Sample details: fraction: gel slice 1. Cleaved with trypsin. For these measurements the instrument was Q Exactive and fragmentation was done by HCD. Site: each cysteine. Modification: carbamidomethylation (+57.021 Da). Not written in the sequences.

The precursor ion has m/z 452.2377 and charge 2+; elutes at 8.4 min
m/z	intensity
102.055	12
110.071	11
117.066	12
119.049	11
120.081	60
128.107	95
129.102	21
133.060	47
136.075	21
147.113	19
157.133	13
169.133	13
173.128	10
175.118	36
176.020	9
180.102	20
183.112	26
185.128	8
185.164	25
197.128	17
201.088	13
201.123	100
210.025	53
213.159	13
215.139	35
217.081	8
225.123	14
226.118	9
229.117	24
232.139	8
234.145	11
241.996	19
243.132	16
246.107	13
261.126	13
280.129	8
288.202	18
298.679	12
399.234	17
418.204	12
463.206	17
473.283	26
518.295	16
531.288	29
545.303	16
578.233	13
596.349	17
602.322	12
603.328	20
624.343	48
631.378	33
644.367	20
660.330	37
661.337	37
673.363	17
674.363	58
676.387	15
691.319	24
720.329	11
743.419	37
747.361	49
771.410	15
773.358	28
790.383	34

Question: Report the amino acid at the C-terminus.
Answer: N, that is, asparagine.

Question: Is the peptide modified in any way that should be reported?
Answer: No.

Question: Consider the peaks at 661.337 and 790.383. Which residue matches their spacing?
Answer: Delta = 129.046; match: glutamate (E) (residue mass 129.043).

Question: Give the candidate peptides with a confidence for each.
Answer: IERPQFN
Confidence in the match: fairly high, 90%
Not ruled out: -

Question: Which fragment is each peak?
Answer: 102.06 -> imm. E | 120.08 -> imm. F | 133.06 -> y1 | 215.14 -> a2 | 225.12 -> b2-H2O | 243.13 -> b2 | 280.13 -> y2 | 399.23 -> b3 | 596.35 -> a5 | 624.34 -> b5 | 661.34 -> y5 | 743.42 -> a6 | 771.41 -> b6 | 773.36 -> y6-NH3 | 790.38 -> y6

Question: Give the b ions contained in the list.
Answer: b2, b3, b5 and b6.